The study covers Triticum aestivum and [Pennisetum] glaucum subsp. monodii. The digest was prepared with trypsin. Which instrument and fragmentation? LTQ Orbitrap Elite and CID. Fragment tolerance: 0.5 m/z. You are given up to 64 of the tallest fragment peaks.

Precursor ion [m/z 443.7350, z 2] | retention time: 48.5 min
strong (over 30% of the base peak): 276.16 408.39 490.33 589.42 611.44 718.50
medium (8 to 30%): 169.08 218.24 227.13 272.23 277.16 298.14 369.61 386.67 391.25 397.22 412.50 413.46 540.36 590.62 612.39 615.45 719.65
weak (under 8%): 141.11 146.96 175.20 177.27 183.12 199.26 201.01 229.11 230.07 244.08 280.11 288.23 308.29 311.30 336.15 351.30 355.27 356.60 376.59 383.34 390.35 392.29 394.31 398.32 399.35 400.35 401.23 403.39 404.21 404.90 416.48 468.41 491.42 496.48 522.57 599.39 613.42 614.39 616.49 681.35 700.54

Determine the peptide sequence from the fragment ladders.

The precursor, m/z 443.7350 with charge state 2+, has neutral mass 885.455 Da.

y ions in order from the C-terminus, measured from water plus a proton (19.018):
y1 175.20: +156.18 = R
y2 276.16: +100.96 = T
y3 391.25: +115.09 = D
y4 490.33: +99.08 = V
y5 589.42: +99.09 = V
y6 718.50: +129.08 = E
What remains between the final y ion and the whole peptide (MH+)? 167.96 = a gap consistent with A + P

b ladder (N-terminus first), start = proton (1.007):
b2 169.08: +168.07 = a gap consistent with A + P
b3 298.14: +129.06 = E
b4 397.22: +99.08 = V
b5 496.48: +99.26 = V
b6 611.44: +114.96 = D
Gap between the last b ion and the whole peptide (MH+, less water): 257.01 = a gap consistent with A + W, or E + K/Q, or R + T

Partial sequence: [168.07]EVVDTR.

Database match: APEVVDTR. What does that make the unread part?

Gap 168.07 -> AP (168.090)
Its calculated mass is 885.456 Da, and the precursor gives 885.455.

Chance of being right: 99%
Ion assignments:
408.39  y7++
276.16  y2
611.44  b6
490.33  y4
718.50  y6
589.42  y5
298.14  b3
391.25  y3
612.39  b6 isotope
590.62  y5 isotope
719.65  y6 isotope
397.22  b4
169.08  b2
491.42  y4 isotope
496.48  b5
175.20  y1
280.11  b3-H2O
392.29  y3 isotope
141.11  a2